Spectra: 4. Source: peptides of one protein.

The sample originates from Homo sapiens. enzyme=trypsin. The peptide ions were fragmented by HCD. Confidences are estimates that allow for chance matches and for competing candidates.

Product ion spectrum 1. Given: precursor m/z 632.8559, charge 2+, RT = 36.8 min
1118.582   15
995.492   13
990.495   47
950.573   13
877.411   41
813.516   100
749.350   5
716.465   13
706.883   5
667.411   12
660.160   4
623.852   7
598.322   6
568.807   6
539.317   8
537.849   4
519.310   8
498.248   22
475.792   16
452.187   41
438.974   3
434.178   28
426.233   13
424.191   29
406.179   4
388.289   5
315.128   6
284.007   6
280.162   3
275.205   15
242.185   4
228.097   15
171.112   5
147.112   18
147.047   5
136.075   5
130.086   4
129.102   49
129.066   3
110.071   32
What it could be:
* (ac)-GQSHPSLQLKK - 90%
Ion assignments:
ion	m/z
y7	813.516
y1-H2O	129.102
b9	990.495
b4	452.187
b8	877.411
Imm-H	110.071
a4	424.191
b4-H2O	434.178
y1	147.112
y8++	475.792
y2	275.205
b10	1118.582
b2	228.097
int. PSLQ	426.233
y8	950.573
y6	716.465
int. PSLQLK	667.411
int. PSLQL	539.317
y9++	519.310
precursor-H2O++	623.852
b3	315.128
y3	388.289
b7	749.350
int. LK	242.185
y1-NH3	130.086

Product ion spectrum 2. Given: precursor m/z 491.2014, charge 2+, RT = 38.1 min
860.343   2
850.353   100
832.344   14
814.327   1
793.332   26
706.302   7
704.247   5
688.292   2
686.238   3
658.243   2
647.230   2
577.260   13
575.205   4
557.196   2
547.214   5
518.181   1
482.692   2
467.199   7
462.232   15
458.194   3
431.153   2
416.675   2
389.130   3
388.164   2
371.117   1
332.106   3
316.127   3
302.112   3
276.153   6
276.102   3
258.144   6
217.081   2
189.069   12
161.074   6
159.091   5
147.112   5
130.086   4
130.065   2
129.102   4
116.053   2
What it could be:
* MGSEDWEK - 99%
Ion assignments:
ion	m/z
y7	850.353
y6	793.332
y3	462.232
y7-H2O	832.344
y4	577.260
b2	189.069
y5	706.302
a2	161.074
y2	276.153
y2-H2O	258.144
y1	147.112
Imm-W	159.091
y1-NH3	130.086
y1-H2O	129.102
b3	276.102
int. WE	316.127
int. GSED	389.130
int. DW	302.112
int. SED	332.106
y7-H2O++	416.675
int. EDW	431.153
y6-H2O++	388.164
precursor-NH3++	482.692
int. SE	217.081
y5-H2O	688.292

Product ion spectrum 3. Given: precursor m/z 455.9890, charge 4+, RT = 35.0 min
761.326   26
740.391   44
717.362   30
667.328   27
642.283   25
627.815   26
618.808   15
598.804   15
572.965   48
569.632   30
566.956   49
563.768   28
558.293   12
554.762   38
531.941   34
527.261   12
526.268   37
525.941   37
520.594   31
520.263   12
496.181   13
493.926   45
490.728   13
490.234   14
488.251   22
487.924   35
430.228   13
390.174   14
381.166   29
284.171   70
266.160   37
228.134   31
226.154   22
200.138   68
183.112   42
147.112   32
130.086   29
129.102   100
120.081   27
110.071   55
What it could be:
* NLNPKKFSIHDQDHK - 99%
Ion assignments:
ion	m/z
y1-H2O	129.102
y2	284.171
a2	200.138
Imm-H	110.071
y12+++	493.926
y12++	740.391
y9-H2O++	554.762
y2-H2O	266.160
y13+++	531.941
y1	147.112
b2	228.134
y14+++	569.632
y1-NH3	130.086
y6-H2O++	381.166
y9++	563.768
Imm-F	120.081
y10++	627.815
y6-H2O	761.326
y5	642.283
int. PK	226.154
y10-H2O++	618.808
y8++	490.234
y6++	390.174
int. HDQD	496.181
y4	527.261

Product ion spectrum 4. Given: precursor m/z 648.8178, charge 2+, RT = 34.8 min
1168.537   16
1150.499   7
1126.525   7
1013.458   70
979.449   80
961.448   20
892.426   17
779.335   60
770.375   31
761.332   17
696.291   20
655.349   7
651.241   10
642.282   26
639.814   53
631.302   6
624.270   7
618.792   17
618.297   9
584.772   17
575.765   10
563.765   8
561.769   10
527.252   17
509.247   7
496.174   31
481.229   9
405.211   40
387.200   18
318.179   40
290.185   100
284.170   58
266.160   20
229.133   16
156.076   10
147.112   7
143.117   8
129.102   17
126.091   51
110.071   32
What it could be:
* (ac)-KFSIHDQDHK - 98%
Ion assignments:
ion	m/z
a2	290.185
y8	979.449
b8	1013.458
y6	779.335
y2	284.170
precursor-H2O++	639.814
b2	318.179
b3	405.211
Imm-H	110.071
int. HDQD	496.174
b6	770.375
y5	642.282
y8-H2O	961.448
y2-H2O	266.160
b3-H2O	387.200
y1-H2O	129.102
y4	527.252
y7	892.426
y6-H2O	761.332
b9++	575.765
y8-H2O++	481.229
y9++	563.765
a1	143.117
y1	147.112
y9	1126.525
b9	1150.499
y4-H2O	509.247
y5-H2O	624.270
b5	655.349

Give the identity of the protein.
Interleukin-37 (IL37, Q9NZH6).

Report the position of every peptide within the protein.
MGSEDWEK (12-19), NLNPKKFSIHDQDHK (54-68), KFSIHDQDHK (59-68), GQSHPSLQLKK (127-137).

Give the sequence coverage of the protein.
The coverage comes to 34 of 218 residues, or 16%.